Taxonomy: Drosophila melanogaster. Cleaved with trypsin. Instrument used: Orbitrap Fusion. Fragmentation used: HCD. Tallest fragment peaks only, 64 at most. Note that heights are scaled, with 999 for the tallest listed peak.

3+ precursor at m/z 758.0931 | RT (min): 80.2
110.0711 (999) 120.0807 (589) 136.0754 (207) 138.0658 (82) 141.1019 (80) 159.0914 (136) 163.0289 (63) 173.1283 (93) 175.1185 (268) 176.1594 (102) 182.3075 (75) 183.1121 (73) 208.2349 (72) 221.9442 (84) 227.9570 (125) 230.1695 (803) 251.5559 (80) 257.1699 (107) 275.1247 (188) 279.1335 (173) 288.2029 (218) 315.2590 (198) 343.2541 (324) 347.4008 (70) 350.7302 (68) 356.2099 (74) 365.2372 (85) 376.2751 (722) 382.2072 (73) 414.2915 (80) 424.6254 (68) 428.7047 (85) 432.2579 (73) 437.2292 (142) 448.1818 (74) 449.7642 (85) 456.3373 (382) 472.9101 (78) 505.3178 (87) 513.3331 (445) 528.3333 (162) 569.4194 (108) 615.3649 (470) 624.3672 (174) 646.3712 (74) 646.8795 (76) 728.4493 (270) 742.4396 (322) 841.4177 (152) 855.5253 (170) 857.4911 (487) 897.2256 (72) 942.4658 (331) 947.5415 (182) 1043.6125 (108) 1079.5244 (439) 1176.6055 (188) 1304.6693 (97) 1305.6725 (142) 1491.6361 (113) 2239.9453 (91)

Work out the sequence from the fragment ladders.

The precursor's neutral mass is 2271.257 Da, given m/z 758.0931 and charge 3+.

The y ions, taken from the C-terminus, build up from water plus a proton (19.018):
y1 376.2751: +357.2573 = K(+229.16)
y2 513.3331: +137.0580 = H
y4 742.4396: +229.1065 = tentatively Q + T, order unknown
y5 855.5253: +113.0857 = L/I
From the final y ion to the whole peptide (MH+): 1416.74 = an unassigned stretch

b ladder, starting at 1.007 for a proton, read from the N-terminus:
b1 343.2541: +342.2468 = L/I with the terminal +229.16
b2 414.2915: +71.0374 = A
b3 528.3333: +114.0418 = N
b4 615.3649: +87.0316 = S
b5 728.4493: +113.0844 = L/I
b6 857.4911: +129.0418 = E
b(n) 1176.6055: +319.1144 = an unassigned stretch
b(n) 1304.6693: +128.0638 = Q

Joining the ladders at b 1304.6693 and y 855.5253: 113.08 = L/I

What the steps support is (+229.16)-LANSLE<gap 319.1144>QLL<gap 229.1065>HK(+229.16); they leave the rest open. Each L may be isoleucine.

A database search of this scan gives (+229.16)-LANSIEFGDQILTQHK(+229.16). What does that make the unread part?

319.1144 Da is FGD, whose residues add up to 319.117.
229.1065 Da is TQ, whose residues add up to 229.106.
The peptide's calculated mass is 2271.263 Da.

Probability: 0.99
Peak assignments: 376.2751 -> y1, 513.3331 -> y2, 257.1699 -> y2^2, 742.4396 -> y4, 855.5253 -> y5, 343.2541 -> b1, 414.2915 -> b2, 528.3333 -> b3, 615.3649 -> b4, 728.4493 -> b5, 857.4911 -> b6, 1176.6055 -> b9, 1304.6693 -> b10, 624.3672 -> y3-NH3, 315.2590 -> a1, 448.1818 -> internal FGDQ, 110.0711 -> Imm-H, 120.0807 -> Imm-F, 230.1695 -> cleaved tag, 1305.6725 -> b10 M+1